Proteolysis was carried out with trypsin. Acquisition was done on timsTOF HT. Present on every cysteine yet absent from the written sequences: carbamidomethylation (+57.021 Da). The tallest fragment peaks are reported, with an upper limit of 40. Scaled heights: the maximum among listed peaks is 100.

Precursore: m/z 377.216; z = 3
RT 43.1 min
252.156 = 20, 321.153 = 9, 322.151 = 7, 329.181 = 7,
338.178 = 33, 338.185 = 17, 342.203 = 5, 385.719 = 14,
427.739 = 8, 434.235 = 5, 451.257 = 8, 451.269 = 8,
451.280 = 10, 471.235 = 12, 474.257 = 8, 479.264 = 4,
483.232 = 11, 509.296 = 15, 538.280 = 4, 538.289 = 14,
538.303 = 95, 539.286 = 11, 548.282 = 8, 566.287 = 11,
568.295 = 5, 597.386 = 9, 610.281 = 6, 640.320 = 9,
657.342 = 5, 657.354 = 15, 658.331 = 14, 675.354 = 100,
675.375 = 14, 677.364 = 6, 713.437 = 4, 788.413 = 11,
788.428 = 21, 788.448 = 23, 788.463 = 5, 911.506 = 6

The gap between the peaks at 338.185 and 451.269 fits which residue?
The interval measures 113.084 and matches leucine or isoleucine (L/I), residue mass 113.084.

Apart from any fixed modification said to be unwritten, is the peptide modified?
No reportable modification.

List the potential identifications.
{"LDIIHSIYR": "99%"}

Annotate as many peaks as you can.
y(4) 538.30; y(6) 788.45; y(2) 338.19; y(5)-H2O 657.35; y(5)-NH3 658.33; y(6)-H2O 2+ 385.72; y(3) 451.27; y(5)-H2O 2+ 329.18; b(3) 342.20; internal-DIIH 479.26

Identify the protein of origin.
Uncharacterized protein (NEF87_001880, A0ABY6HQ04), residues 16 to 24.

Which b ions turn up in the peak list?
b3.

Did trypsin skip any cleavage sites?
None were missed.